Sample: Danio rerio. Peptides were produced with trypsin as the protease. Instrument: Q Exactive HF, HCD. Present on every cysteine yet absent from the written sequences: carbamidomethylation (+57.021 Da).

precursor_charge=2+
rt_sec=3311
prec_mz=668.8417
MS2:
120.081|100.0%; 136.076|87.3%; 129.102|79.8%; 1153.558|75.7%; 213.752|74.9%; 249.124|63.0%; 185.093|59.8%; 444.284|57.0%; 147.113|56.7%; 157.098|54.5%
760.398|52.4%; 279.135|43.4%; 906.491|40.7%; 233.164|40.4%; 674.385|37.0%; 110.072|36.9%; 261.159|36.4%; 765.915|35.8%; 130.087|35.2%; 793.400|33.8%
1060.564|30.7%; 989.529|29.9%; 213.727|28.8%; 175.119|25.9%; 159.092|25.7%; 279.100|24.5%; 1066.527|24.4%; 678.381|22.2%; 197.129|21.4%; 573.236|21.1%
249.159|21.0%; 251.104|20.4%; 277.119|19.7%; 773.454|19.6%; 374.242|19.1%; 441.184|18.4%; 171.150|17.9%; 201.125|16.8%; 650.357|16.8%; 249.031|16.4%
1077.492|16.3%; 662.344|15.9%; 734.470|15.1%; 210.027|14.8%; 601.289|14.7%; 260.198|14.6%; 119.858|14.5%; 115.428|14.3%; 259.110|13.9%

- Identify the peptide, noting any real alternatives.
  EFASEVSNVLNK 0.99

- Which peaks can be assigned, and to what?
  120.081 immonium F, 129.102 y1-H2O, 249.124 a2, 147.113 y1, 674.385 y6, 261.159 y2, 130.087 y1-NH3, 1060.564 y10, 989.529 y9, 277.119 b2, 773.454 y7, 374.242 y3, 259.110 b2-H2O

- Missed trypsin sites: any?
  Missed cleavages: none.

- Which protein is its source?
  Signal transducing adaptor molecule (SH3 domain and ITAM motif) 1 (stam, A5PMY5), residues 88 to 99.